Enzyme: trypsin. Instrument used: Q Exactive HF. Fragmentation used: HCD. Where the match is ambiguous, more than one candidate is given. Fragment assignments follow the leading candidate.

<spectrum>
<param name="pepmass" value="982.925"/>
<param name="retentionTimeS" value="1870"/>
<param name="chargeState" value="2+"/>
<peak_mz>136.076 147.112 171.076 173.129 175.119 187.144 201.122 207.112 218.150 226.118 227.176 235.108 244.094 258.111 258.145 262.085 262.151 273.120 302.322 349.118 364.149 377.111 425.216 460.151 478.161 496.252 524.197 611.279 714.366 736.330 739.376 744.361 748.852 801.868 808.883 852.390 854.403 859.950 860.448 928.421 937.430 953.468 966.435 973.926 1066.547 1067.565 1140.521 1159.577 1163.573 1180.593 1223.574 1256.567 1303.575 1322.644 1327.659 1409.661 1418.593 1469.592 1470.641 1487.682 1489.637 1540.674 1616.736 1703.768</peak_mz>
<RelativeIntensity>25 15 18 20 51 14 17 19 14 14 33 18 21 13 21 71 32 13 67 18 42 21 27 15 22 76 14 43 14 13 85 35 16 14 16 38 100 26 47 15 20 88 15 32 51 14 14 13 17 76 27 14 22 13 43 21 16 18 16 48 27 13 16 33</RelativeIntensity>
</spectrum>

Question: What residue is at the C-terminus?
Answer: R, that is, arginine.

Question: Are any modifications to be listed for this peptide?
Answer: Yes. To be listed: carbamidomethylation on C2 and carbamidomethylation on C5.

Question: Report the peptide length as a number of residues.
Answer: It has 16 residues.

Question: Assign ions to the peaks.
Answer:
y1 +R	175.119
y2 +S	262.151
y3 +Y	425.216
y4 +A	496.252
y5 +D	611.279
y6 +K	739.376
y7 +D	854.403
y8 +V	953.468
y9 +L	1066.547
y10 +N	1180.593
y11 +F	1327.659
y12 +C[+57.0215]	1487.682
y12^2	744.361
y13 +E	1616.736
y13^2	808.883
y14 +S	1703.768
y14^2	852.390
b2 +TC[+57.0215]	262.085
b3 +S	349.118
b4 +E	478.161
b12	1469.592
y10-NH3	1163.573
b4-H2O	460.151
precursor-H2O^2	973.926
internal C[+57.0215]SE	377.111
imm(Y)	136.076

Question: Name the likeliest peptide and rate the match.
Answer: {"TC[+57.0215]SEC[+57.0215]FNLVDKDAYSR": "high, 99%"}
Likely co-fragmented peptide: YAEIADYC[+57.0215]GFTNKNDGK (2+, m/z 983.43): y1 147.112, b2 235.108, b3 364.149, y11 1303.575, y12 1418.593, y13 1489.637